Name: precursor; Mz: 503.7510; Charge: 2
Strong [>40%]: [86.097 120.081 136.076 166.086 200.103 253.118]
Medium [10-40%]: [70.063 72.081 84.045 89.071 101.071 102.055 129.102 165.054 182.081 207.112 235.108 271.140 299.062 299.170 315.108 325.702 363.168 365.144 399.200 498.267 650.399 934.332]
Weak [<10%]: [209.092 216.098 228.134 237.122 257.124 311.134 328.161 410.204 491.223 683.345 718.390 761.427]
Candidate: AQAQVQGASF
Match confidence: 0.99
PTMs: none
Chemical formula: C43H67N13O15
Theoretical neutral mass: 1005.4880 Da
Mass error: -0.5 ppm
Matched intensity: 59%
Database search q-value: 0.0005
From protein: Testis development-related protein (TDRP, Q86YL5)
Location: 33-42
Species: Homo sapiens
Observed mass: 1005.487 Da
Order taken from the database: A1-Q2, Q6-G7
Ions assigned: imm. V = 72.08; imm. Q-NH3 = 84.05; imm. Q = 101.07; imm. F = 120.08; y1 = 166.09; b2 = 200.10; int. GAS = 216.10; int. QV = 228.13; y2-H2O = 235.11; y2 = 253.12; int. QGA = 257.12; b3 = 271.14; int. AQV = 299.17; int. QAQ = 328.16; y4-H2O = 363.17; b4 = 399.20; y5-H2O = 491.22; b5 = 498.27; b7 = 683.35

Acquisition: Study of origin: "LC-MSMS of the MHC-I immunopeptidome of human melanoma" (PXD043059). The sample was taken from Homo sapiens. Experimental condition: extract: MHC class I immunoprecipitated peptides. The spectra come from peptides that were not subjected to protease digestion. Recorded on orbitrap.